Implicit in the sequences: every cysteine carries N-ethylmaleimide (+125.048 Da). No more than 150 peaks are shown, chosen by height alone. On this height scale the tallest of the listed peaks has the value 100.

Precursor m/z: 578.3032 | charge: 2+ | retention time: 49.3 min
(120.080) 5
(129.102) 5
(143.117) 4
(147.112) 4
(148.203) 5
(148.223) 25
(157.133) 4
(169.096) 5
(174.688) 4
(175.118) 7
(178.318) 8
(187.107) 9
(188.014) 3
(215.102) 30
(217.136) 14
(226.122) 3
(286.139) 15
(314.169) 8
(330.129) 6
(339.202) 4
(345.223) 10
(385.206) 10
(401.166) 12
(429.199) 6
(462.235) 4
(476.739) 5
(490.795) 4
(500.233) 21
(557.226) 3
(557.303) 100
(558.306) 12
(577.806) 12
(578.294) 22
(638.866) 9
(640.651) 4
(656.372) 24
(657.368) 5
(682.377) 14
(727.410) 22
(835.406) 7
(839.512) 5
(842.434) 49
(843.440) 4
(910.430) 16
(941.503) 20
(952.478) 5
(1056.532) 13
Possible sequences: {"VDVDAVPDVAR": "high"}
Molecular formula: C49H82N14O18 | Explained intensity: 65% | Bond coverage: 8 of 10 | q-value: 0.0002 | Observed mass: 1154.592 Da
Ions assigned:
y1 175.118
y3 345.223
y5 557.303
y6 656.372
y7 727.410
y8 842.434
y9 941.503
y10 1056.532
b2 215.102
b3 314.169
b4 429.199
b5 500.233
a2 187.107
int VDA 286.139
int DVD 330.129
int VDAV 385.206
int DVDA 401.166
y5+i 558.306
y8+i 843.440

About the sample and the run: The study's record names Yarrowia lipolytica and Rhodotorula toruloides. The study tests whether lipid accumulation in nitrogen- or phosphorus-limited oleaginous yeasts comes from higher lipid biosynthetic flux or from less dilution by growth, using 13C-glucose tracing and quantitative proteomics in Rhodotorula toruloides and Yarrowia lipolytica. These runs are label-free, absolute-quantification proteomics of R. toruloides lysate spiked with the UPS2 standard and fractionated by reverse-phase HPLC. Sample conditions: strain: IFO0880; material: cells; method: label-free data-dependent acquisition, Orbitrap Fusion Lumos. Digested with trypsin. The method of fragmentation was HCD.